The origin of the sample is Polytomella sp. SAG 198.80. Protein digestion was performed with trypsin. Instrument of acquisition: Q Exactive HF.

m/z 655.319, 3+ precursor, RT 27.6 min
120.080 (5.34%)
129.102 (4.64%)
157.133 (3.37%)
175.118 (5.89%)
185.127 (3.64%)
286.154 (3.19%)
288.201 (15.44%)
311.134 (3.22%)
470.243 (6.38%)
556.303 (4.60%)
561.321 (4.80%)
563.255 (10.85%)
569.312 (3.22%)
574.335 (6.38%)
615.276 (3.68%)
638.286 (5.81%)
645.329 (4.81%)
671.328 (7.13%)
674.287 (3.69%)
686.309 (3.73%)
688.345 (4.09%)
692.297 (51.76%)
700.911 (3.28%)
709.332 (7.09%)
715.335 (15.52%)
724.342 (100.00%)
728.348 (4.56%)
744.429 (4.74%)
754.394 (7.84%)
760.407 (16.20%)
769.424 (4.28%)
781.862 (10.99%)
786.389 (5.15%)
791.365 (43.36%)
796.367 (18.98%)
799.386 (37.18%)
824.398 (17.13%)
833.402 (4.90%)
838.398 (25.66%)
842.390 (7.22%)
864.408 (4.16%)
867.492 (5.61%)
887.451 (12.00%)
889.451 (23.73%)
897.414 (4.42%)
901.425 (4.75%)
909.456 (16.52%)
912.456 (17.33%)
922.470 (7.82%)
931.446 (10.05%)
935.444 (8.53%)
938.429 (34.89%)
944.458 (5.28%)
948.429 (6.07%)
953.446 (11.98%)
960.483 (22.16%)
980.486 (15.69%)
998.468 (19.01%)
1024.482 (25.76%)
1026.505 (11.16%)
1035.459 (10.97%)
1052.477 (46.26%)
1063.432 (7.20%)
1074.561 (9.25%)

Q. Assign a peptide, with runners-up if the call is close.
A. LAGDKADQINFVEC[+57.0215]DIR [99%]

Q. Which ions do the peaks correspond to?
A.
692.297 y5
1052.477 y8
791.365 y6
799.386 b8
938.429 y7
288.201 y2
1026.505 b10
1035.459 y8-NH3
563.255 y4
671.328 b7
175.118 y1
120.080 imm. F
556.303 b6
674.287 y5-H2O
185.127 b2
157.133 a2

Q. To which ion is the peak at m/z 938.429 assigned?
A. For m/z 938.429, the assignment is y7: the last 7 residues (FVECDIR), charge 1+.